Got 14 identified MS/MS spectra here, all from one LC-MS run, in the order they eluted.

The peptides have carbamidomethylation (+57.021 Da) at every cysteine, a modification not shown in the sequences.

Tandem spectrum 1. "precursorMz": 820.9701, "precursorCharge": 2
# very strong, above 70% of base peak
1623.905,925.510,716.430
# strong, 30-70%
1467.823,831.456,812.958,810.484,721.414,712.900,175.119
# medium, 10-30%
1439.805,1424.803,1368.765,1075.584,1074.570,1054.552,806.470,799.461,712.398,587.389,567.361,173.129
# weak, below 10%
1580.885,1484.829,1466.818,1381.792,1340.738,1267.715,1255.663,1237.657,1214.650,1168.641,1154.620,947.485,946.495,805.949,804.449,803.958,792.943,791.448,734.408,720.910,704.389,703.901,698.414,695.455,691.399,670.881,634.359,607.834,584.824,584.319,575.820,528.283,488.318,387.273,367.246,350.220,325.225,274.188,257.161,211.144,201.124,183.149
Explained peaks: y1 (175.119) | y2 (274.188) | y3 (387.273) | y4 (488.318) | y5 (587.389) | y6 (716.430) | y7 (831.456) | y9 (1074.570) | y12++ (720.910) | b2 (201.124) | b5 (567.361) | b6 (695.455) | b7 (810.484) | b8 (925.510) | b9 (1054.552) | b13 (1466.818) | y2-NH3 (257.161) | y6-H2O (698.414) | y12-NH3++ (712.398) | a2 (173.129) | internal IP-CO (183.149) | internal IP (211.144) | internal PIR (367.246)
Putative IDs:
1) SIPIRKDDEVTIVR - 99%

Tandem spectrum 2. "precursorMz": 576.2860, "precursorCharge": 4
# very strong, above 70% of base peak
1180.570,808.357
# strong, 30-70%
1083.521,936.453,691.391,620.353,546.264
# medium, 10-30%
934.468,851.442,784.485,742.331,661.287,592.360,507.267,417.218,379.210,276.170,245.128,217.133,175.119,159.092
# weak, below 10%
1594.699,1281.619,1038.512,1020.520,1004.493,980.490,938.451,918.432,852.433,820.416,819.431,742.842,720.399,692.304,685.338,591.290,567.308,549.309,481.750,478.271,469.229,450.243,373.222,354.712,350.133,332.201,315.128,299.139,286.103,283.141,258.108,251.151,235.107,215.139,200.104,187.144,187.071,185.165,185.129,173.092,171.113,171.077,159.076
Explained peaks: y1 (175.119) | y3 (417.218) | y4 (546.264) | y5 (661.287) | y6 (808.357) | y7 (936.453) | y8 (1083.521) | y9 (1180.570) | y10 (1281.619) | y12++ (742.331) | b3 (200.104) | b5 (450.243) | b6 (507.267) | b7 (620.353) | b8 (691.391) | b10 (934.468) | y7-H2O (918.432) | y13-NH3 (1594.699) | b6-H2O++ (245.128) | b11-NH3 (1004.493) | a7 (592.360) | internal GL (171.113) | internal AL (185.129) | internal LH (251.151) | internal EQ (258.108) | internal FK (276.170) | internal AQD (315.128) | internal PFK (373.222) | internal GALH (379.210)
Putative IDs:
1) AGALHGLAQDSTPFKFDEQNR - 99%

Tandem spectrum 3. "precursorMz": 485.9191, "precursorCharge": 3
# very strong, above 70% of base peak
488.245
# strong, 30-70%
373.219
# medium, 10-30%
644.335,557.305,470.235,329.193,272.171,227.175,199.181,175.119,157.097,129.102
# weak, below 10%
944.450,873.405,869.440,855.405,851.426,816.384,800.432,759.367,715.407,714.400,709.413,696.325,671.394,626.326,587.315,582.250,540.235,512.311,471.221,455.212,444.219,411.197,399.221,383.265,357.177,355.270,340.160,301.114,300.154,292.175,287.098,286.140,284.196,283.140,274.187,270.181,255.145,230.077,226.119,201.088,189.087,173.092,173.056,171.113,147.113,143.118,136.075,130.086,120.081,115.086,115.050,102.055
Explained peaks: y1 (175.119) | y2 (272.171) | y3 (373.219) | y4 (488.245) | y5 (587.315) | y6 (644.335) | y7 (759.367) | y8 (816.384) | y9 (873.405) | y10 (944.450) | b2 (227.175) | b3 (284.196) | b4 (383.265) | b5 (512.311) | b10 (869.440) | y2-NH3 (255.145) | y4-H2O (470.235) | y4-NH3 (471.221) | y6-H2O (626.326) | b10-H2O (851.426) | a2 (199.181) | a4 (355.270) | internal GG (115.050) | internal GV-CO (129.102) | internal LG-CO (143.118) | internal GV (157.097) | internal LG (171.113) | internal GD (173.056) | internal EA-CO (173.092) | internal EA (201.088) | internal GGD (230.077) | internal LGV (270.181) | internal GVE (286.140) | internal GGDG (287.098) | internal VEA (300.154) | internal AGGD (301.114) | internal GVEA (357.177) | internal LGVE (399.221) | imm. E (102.055)
Putative IDs:
1) LLGVEAGGDGVDTPR - 99%

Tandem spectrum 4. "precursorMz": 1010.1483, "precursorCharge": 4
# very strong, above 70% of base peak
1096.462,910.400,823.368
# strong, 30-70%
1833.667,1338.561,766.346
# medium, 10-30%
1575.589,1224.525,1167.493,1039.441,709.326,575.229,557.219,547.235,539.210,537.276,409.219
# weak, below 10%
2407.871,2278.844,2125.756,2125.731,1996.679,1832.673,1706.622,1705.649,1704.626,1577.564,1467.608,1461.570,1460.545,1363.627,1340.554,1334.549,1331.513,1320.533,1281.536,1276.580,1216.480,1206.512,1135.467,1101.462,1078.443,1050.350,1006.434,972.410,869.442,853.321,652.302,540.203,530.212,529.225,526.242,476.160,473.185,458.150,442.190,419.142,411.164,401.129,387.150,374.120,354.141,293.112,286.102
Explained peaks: y3 (409.219) | y4 (537.276) | y5 (652.302) | y6 (709.326) | y7 (766.346) | y8 (823.368) | y9 (910.400) | y10 (1039.441) | y11 (1096.462) | y12 (1167.493) | y13 (1224.525) | y14 (1281.536) | y15 (1338.561) | y16 (1467.608) | b4 (419.142) | b5 (476.160) | b6 (575.229) | b20 (2278.844) | b21 (2407.871) | y11-H2O (1078.443) | y13-H2O (1206.512) | y28-H2O++ (1460.545) | b3-H2O (286.102) | b4-H2O (401.129) | b5-H2O (458.150) | b6-H2O (557.219) | a6 (547.235) | internal EY (293.112) | internal EDE (374.120) | internal PQYH (526.242)
Putative IDs:
1) DSTDGVPQYHPFSDEDDEDEEYEGGGAGESGGGDQFSR - 99%

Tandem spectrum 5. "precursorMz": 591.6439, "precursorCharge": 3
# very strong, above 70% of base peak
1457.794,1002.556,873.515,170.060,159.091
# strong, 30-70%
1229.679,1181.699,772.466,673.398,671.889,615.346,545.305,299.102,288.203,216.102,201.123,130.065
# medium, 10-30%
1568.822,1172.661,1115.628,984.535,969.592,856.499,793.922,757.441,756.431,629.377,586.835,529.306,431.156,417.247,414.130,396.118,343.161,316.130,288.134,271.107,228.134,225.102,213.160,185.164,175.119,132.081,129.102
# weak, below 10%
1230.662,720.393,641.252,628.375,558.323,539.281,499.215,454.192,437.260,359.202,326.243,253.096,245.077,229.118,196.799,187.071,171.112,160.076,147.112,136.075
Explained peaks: y1 (175.119) | y2 (288.203) | y3 (417.247) | y4 (545.305) | y5 (673.398) | y6 (772.466) | y7 (873.515) | y7++ (437.260) | y8 (1002.556) | y9++ (558.323) | y10 (1172.661) | y10++ (586.835) | y11 (1229.679) | y11++ (615.346) | y12++ (671.889) | y13 (1457.794) | y14++ (793.922) | b2 (316.130) | b3 (431.156) | y13-H2O++ (720.393) | y14-H2O (1568.822) | a2 (288.134) | internal IG (171.112) | internal TV (201.123) | internal IGG (228.134) | internal DI (229.118) | internal ED (245.077) | internal DIGG (343.161) | imm. W (159.091)
Putative IDs:
1) WEDIGGLETVKQELR - 99%
Likely interfering peptide: IVLVQVAVPSR/2 at m/z 590.87, with b2 (213.160) | b3 (326.243) | y3 (359.202) | y5 (529.306) | y6 (628.375) | y7 (756.431)

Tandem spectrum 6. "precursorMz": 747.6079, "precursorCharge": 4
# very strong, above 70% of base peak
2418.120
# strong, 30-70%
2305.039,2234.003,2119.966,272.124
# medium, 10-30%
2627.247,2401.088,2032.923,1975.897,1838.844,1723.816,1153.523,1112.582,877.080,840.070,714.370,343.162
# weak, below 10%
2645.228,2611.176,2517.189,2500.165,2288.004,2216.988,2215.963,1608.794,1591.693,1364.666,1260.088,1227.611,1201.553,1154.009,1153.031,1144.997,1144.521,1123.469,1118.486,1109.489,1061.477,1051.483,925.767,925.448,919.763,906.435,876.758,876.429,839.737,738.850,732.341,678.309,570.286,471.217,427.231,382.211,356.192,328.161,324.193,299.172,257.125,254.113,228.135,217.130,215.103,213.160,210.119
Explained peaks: y5 (714.370) | y9 (1112.582) | y10 (1227.611) | y11 (1364.666) | y13 (1608.794) | y14 (1723.816) | y15 (1838.844) | y16 (1975.897) | y17 (2032.923) | y17+++ (678.309) | y18 (2119.966) | y19 (2234.003) | y20 (2305.039) | y20++ (1153.031) | y21 (2418.120) | y22 (2517.189) | y22+++ (839.737) | y23 (2645.228) | b2 (215.103) | b3 (272.124) | b4 (343.162) | b5 (471.217) | b6 (570.286) | y7-NH3 (925.448) | y18-H2O++ (1051.483) | y19-NH3 (2216.988) | y20-NH3 (2288.004) | y21-NH3 (2401.088) | y22-NH3 (2500.165) | y23-H2O (2627.247) | b3-H2O (254.113) | internal VI (213.160) | internal QV (228.135) | internal GAQ (257.125) | internal AQV (299.172) | internal AGAQ (328.161) | internal GAQV (356.192) | y22+++ iso1 (840.070) | y20++ iso1 (1153.523)
Putative IDs:
1) [Acetyl]-TAGAQVIANSGHDDMIHDAVLDYYGRR - 99%

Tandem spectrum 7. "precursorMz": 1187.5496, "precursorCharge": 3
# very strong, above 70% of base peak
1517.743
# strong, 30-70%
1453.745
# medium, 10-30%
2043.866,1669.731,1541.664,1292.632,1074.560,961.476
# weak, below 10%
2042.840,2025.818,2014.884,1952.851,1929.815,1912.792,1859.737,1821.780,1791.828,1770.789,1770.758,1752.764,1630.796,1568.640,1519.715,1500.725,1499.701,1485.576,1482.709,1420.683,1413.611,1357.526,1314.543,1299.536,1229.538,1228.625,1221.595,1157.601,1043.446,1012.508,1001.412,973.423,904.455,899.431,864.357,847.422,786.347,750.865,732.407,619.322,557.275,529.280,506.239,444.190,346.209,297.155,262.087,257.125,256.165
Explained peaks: y3 (346.209) | y4 (506.239) | y5 (619.322) | y6 (732.407) | y8 (904.455) | y9 (961.476) | y10 (1074.560) | y11 (1221.595) | y12 (1292.632) | y13 (1420.683) | y14 (1517.743) | b3 (256.165) | b8 (864.357) | b9 (1001.412) | b12 (1314.543) | b13 (1413.611) | b14 (1541.664) | b15 (1669.731) | b16 (1770.789) | y11-CH4SO (1157.601) | y14-CH4SO (1453.745) | y14-NH3 (1500.725) | y14-NH3++ (750.865) | b16-H2O (1752.764) | b17-H2O (1912.792) | a9 (973.423) | internal QQ (257.125) | internal TC (262.087) | internal PQA (297.155) | internal PQAM[Oxidation] (444.190) | internal PQAM[Oxidation]L (557.275)
Putative IDs:
1) AIADCGFEHPSEVQQTCIPQAM[Oxidation]LGGDIICQAK - 99%

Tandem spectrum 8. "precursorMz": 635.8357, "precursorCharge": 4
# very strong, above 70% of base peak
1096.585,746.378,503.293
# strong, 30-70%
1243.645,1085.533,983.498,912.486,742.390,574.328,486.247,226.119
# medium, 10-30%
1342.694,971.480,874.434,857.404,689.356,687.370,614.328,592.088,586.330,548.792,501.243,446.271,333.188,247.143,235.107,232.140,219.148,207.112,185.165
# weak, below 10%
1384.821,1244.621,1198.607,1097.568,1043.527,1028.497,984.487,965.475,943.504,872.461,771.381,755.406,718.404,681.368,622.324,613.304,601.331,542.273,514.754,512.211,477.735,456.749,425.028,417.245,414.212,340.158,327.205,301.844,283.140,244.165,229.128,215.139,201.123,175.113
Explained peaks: y2 (232.140) | y3 (333.188) | y4 (446.271) | y5 (503.293) | y6 (574.328) | y7 (689.356) | y8 (746.378) | y9 (874.434) | y10 (971.480) | y10++ (486.247) | y11 (1028.497) | y11++ (514.754) | y12 (1085.533) | y13 (1198.607) | b2 (201.123) | b4 (501.243) | b5 (614.328) | b6 (742.390) | b9 (983.498) | b10 (1096.585) | b10++ (548.792) | b11 (1243.645) | b11++ (622.324) | b12 (1342.694) | y9-NH3 (857.404) | y10-NH3++ (477.735) | b9-H2O (965.475) | a5 (586.330) | internal LT (215.139) | internal FV-CO (219.148) | internal QP (226.119) | internal FV (247.143) | internal GPQ (283.140) | internal GGPQ (340.158) | internal YHI (414.212) | internal GLFV (417.245) | internal YHIQ (542.273) | internal PSGLFV (601.331)
Putative IDs:
1) TVYHIQPSGLFVIGGPQGDAGLTGR - 99%

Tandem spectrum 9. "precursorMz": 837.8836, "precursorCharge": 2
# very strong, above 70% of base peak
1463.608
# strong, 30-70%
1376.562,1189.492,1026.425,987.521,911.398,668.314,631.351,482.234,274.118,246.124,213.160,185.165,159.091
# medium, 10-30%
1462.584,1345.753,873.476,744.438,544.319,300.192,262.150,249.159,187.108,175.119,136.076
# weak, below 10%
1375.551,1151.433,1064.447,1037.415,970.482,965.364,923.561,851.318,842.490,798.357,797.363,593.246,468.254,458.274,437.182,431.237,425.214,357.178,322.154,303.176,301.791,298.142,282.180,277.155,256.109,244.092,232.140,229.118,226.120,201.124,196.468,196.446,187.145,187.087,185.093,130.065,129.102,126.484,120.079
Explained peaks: y1 (175.119) | y2 (262.150) | y3 (425.214) | y4 (482.234) | y5 (668.314) | y6 (797.363) | y7 (911.398) | y8 (1026.425) | y9 (1189.492) | y10 (1375.551) | y11 (1462.584) | b2 (213.160) | b3 (300.192) | b3-H2O (282.180) | b4-H2O (468.254) | a2 (185.165) | internal VS (187.108) | internal NE (244.092) | internal SW-CO (246.124) | internal SW-H2O (256.109) | internal SW (274.118) | internal SWY (437.182) | imm. Y (136.076) | imm. W (159.091)
Putative IDs:
1) LVSWYDNEWGYSR - 99%
Likely interfering peptide: LYWPGHDWEENVNELSLQAGR/3 at m/z 838.40, with y2 (232.140) | b2 (277.155) | y3 (303.176) | y4 (431.237) | y5 (544.319) | y6 (631.351) | y7 (744.438) | y8 (873.476) | y9 (987.521)

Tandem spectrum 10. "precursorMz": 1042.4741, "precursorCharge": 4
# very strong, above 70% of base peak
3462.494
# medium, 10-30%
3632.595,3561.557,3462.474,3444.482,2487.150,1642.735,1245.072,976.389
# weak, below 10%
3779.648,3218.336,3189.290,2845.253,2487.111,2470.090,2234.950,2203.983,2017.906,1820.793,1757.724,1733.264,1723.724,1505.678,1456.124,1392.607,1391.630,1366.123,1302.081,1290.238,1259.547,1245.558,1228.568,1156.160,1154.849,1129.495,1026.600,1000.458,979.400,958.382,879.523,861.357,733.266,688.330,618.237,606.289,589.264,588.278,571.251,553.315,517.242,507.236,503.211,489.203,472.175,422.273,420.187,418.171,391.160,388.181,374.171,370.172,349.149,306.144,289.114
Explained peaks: y3 (422.273) | y4 (553.315) | y8 (1000.458) | y9 (1129.495) | y10 (1228.568) | y11 (1391.630) | y12 (1505.678) | y13 (1642.735) | y16 (2017.906) | y17 (2203.983) | y20 (2487.150) | y23 (2845.253) | y28 (3462.494) | y28+++ (1154.849) | y29 (3561.557) | y30 (3632.595) | y31 (3779.648) | b4 (388.181) | b6 (606.289) | y20-NH3 (2470.090) | y28-H2O (3444.482) | b4-H2O (370.172) | b5-H2O (517.242) | b6-H2O (588.278) | b6-NH3 (589.264) | b7-NH3 (688.330) | internal SNS (289.114) | internal SFA (306.144) | internal NSF (349.149) | internal PFE (374.171) | internal NSFA (420.187) | internal PFEE (503.211) | internal PFEED (618.237) | internal PFEEDD (733.266)
Putative IDs:
1) VSNSFAVPFEEDDKDPSVWFLDHNYVESMNDMFKK - 90%

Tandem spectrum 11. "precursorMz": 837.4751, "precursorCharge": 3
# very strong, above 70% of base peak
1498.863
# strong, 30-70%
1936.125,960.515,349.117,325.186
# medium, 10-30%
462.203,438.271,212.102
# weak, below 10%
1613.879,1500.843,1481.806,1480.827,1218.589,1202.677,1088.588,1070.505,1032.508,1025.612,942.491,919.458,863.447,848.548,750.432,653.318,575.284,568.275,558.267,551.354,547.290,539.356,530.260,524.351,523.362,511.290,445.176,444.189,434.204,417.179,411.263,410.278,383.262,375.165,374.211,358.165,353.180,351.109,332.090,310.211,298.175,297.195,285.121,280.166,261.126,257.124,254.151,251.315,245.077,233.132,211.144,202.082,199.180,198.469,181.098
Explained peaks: y6 (653.318) | y9 (960.515) | y14 (1498.863) | y18 (1936.125) | b2 (202.082) | b3 (349.117) | b4 (462.203) | b5 (575.284) | b3-CH4SO (285.121) | b3-NH3 (332.090) | b4-H2O (444.189) | b4-NH3 (445.176) | b5-CH4SO (511.290) | a4 (434.204) | a5 (547.290) | internal LP (211.144) | internal PN (212.102) | internal M[Oxidation]I-CO (233.132) | internal M[Oxidation]I (261.126) | internal IPS-H2O (280.166) | internal IPS (298.175) | internal LPN (325.186) | internal M[Oxidation]IL (374.211) | internal LIPS (411.263) | internal ILPN (438.271) | internal PSLIK (539.356)
Putative IDs:
1) SNM[Oxidation]ILPNLIPSLIKPPISSFNAK - 90%

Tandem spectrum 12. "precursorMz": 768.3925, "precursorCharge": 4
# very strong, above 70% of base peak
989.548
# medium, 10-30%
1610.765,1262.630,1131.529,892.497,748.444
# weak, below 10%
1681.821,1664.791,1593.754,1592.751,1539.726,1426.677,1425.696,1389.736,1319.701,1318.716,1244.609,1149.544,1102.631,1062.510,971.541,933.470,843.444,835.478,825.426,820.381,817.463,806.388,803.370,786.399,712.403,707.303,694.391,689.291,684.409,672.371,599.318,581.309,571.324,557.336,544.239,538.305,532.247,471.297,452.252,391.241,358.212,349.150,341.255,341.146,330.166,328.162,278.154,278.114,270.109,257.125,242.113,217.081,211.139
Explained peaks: y2 (278.154) | y3 (391.241) | y4 (538.305) | y6 (748.444) | y7 (835.478) | y8 (892.497) | y9 (989.548) | y10 (1102.631) | y12 (1318.716) | y13 (1389.736) | b3 (341.255) | b5 (557.336) | b7 (786.399) | b8 (933.470) | b9 (1062.510) | b10 (1149.544) | b11 (1262.630) | b12 (1425.696) | b13 (1539.726) | b14 (1610.765) | b15 (1681.821) | y7-H2O (817.463) | y9-H2O (971.541) | b6-NH3++ (328.162) | b10-H2O (1131.529) | b11-H2O (1244.609) | b14-H2O (1592.751) | b14-NH3 (1593.754) | b15-NH3 (1664.791) | internal SE (217.081) | internal PGS (242.113) | internal NAA (257.125) | internal YN (278.114) | internal LSE (330.166) | internal YNA (349.150) | internal PIF (358.212) | internal PGSPI (452.252) | internal PIFI (471.297) | internal PGSPIF (599.318)
Putative IDs:
1) KVLSEDNFESLYNAAASEIPGSPIFIMK - 99%

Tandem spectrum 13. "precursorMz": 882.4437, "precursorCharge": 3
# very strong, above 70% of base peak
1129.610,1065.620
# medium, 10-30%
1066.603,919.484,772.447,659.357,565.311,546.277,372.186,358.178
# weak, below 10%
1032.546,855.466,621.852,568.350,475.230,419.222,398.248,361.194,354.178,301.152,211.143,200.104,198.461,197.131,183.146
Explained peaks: y2 (361.194) | y4 (546.277) | y5 (659.357) | y6 (772.447) | y7 (919.484) | y8 (1032.546) | y9 (1129.610) | y9++ (565.311) | y10++ (621.852) | b3 (301.152) | b4 (372.186) | y9-CH4SO (1065.620) | b4-H2O (354.178) | internal AQ (200.104) | internal LP (211.143) | internal PLM[Oxidation] (358.178)
Putative IDs:
1) TAQAINDFNNGEQLPLM[Oxidation]ILANWR - 90%

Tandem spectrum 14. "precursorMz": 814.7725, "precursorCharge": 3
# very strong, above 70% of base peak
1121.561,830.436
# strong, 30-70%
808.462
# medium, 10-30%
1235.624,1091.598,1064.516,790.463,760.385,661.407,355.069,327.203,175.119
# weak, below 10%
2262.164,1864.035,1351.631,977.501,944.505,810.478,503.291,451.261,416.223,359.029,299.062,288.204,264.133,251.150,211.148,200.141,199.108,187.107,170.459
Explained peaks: y1 (175.119) | y2 (288.204) | y7 (830.436) | y8 (977.501) | y10 (1121.561) | b2 (251.150) | b4 (451.261) | b6 (661.407) | b7 (808.462) | y14-H2O++ (760.385) | b7-H2O (790.463) | internal PT (199.108)
Putative IDs:
1) HLSLPLFPTTTIGSFPQTSEIR - 90%

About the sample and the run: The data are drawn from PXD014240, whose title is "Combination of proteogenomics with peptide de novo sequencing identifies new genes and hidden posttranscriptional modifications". The specimen is from Sordaria macrospora. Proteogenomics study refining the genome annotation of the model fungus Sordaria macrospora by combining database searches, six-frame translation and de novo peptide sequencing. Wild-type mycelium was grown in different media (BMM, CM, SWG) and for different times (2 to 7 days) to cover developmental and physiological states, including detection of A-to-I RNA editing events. Recorded for this sample: strain: R19027 (wild type); genotype: wild type; genome: PRJNA391581; material: mycelium; time: 7 days; medium: BMM liquid medium; method: trypsin digestion, pH 8. Proteins were proteolysed with trypsin.